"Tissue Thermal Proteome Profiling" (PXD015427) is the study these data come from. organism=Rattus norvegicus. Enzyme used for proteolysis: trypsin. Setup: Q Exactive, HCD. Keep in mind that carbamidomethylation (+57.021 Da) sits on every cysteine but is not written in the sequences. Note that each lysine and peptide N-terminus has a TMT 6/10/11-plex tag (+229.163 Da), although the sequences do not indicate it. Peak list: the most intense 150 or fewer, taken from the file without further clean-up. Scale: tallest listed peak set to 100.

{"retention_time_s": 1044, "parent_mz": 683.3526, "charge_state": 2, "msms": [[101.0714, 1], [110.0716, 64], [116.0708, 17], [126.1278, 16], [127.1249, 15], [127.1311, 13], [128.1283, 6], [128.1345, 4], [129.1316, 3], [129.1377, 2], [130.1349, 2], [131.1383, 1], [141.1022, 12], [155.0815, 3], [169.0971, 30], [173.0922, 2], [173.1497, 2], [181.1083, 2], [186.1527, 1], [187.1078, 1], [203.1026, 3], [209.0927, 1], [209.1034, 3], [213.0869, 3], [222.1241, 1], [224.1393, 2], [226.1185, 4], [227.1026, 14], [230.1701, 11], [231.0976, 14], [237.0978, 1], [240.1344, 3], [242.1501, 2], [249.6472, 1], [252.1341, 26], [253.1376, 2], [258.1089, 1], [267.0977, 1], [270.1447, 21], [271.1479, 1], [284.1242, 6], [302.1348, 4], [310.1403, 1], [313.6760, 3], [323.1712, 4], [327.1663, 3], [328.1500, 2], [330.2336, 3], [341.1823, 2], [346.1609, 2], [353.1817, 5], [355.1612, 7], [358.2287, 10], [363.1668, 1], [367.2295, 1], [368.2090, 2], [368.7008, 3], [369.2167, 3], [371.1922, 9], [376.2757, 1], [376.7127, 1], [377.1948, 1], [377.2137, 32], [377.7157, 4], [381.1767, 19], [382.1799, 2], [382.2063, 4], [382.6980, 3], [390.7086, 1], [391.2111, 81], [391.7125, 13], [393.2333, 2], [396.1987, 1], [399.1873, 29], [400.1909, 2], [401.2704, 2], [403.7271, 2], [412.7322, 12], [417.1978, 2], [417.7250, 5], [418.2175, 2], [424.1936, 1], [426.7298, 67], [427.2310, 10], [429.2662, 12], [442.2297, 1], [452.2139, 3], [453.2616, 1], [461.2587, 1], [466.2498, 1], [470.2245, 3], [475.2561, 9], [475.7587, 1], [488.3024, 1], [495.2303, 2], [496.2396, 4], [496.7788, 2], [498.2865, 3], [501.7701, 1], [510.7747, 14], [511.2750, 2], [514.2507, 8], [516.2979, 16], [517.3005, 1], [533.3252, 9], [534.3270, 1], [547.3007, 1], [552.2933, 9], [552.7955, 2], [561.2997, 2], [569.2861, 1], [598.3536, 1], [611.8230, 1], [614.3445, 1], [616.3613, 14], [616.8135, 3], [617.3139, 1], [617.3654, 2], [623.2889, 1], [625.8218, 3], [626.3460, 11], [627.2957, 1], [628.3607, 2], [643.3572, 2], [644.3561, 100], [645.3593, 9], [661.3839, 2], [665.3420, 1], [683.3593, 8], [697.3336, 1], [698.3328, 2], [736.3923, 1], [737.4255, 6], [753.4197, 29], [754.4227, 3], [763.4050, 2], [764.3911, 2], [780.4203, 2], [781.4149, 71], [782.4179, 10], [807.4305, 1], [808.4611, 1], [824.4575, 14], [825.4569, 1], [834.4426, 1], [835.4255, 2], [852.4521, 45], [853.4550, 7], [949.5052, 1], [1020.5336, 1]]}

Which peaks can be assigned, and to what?
immonium Q 101.0714
immonium H 110.0716
y1 116.0708
reporter ion 126.1278
reporter ion 127.1249
reporter ion 127.1311
reporter ion 128.1283
reporter ion 128.1345
reporter ion 129.1316
reporter ion 129.1377
reporter ion 130.1349
reporter ion 131.1383
AP-28 internal 141.1022
AT-18 internal 155.0815
AP internal 169.0971
AT internal 173.0922
HA-28 internal 181.1083
TE-28 internal 203.1026
HA internal 209.1034
TE-18 internal 213.0869
y2-18 227.1026
tag ion 230.1701
TE internal 231.0976
APA internal 240.1344
PAT-18 internal 252.1341
PAT-18 internal M+1 253.1376
PAT internal 270.1447
PAT internal M+1 271.1479
ATE-18 internal 284.1242
ATE internal 302.1348
y3-18 328.1500
a1 330.2336
APAT internal 341.1823
y3 346.1609
b1 358.2287
HAPA internal 377.1948
b5-18^2+ 382.2063
b5-17^2+ 382.6980
b5^2+ 391.2111
b5^2+ M+1 391.7125
y4-18 399.1873
y4-18 M+1 400.1909
a2 401.2704
y4 417.1978
b6-18^2+ 417.7250
b6-17^2+ 418.2175
ASQH internal 424.1936
b6^2+ 426.7298
b6^2+ M+1 427.2310
b2 429.2662
b7-18^2+ 466.2498
b7^2+ 475.2561
b7^2+ M+1 475.7587
a3 488.3024
y5-18 496.2396
b3-18 498.2865
b8-18^2+ 501.7701
b8^2+ 510.7747
b8^2+ M+1 511.2750
y5 514.2507
b3 516.2979
b3 M+1 517.3005
b9-18^2+ 552.2933
b9-18^2+ M+1 552.7955
b9^2+ 561.2997
a4 616.3613
b10-18^2+ 616.8135
b10-18^2+ M+1 617.3139
a4 M+1 617.3654
b10^2+ 625.8218
b4-18 626.3460
b4 644.3561
b4 M+1 645.3593
a5 753.4197
a5 M+1 754.4227
b5-18 763.4050
b5-17 764.3911
b5 781.4149
b5 M+1 782.4179
a6 824.4575
a6 M+1 825.4569
b6-18 834.4426
b6-17 835.4255
b6 852.4521
b6 M+1 853.4550
b7 949.5052
b8 1020.5336

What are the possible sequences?
QASQHAPATEP, 0.99

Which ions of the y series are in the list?
y1, y3, y4 and y5.

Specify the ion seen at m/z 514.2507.
m/z 514.2507 is due to y5, that is, the last 5 residues (PATEP), charge 1+.

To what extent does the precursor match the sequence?
By calculation the m/z is 683.3516, which means an error of +1.4 ppm.